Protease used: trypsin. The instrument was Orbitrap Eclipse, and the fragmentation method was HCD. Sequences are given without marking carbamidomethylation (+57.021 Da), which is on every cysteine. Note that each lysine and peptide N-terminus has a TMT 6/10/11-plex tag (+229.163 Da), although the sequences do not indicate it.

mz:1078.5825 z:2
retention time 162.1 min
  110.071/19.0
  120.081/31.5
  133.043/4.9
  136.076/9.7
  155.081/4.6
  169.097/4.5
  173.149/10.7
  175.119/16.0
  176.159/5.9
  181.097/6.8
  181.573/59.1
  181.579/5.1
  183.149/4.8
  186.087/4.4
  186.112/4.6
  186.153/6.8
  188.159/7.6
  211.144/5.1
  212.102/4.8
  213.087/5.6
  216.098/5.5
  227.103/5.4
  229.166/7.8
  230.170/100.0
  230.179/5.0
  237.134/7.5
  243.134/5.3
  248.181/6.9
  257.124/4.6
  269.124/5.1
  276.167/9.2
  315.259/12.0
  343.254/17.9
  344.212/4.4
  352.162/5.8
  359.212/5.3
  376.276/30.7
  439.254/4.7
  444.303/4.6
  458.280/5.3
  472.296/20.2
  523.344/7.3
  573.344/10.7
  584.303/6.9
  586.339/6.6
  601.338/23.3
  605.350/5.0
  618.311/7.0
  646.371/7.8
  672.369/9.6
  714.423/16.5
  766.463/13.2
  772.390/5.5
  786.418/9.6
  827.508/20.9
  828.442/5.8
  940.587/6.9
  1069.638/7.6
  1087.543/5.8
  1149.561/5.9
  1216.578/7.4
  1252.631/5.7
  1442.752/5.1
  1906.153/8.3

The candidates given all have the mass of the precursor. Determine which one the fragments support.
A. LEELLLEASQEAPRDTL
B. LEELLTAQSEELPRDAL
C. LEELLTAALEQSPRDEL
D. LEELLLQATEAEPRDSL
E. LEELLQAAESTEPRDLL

Option A: LEELLLEASQEAPRDTL.

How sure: confident
Labelled peaks: 672.37 = y6 | 1087.54 = y10 | 1216.58 = y11 +E | 1442.75 = y13 +LL | 343.25 = b1 +L | 472.30 = b2 +E | 601.34 = b3 +E | 714.42 = b4 +L | 827.51 = b5 +L | 940.59 = b6 +L | 1069.64 = b7 +E | 584.30 = y5-NH3 | 315.26 = a1 | 444.30 = a2 | 573.34 = a3 | 230.17 = intact tag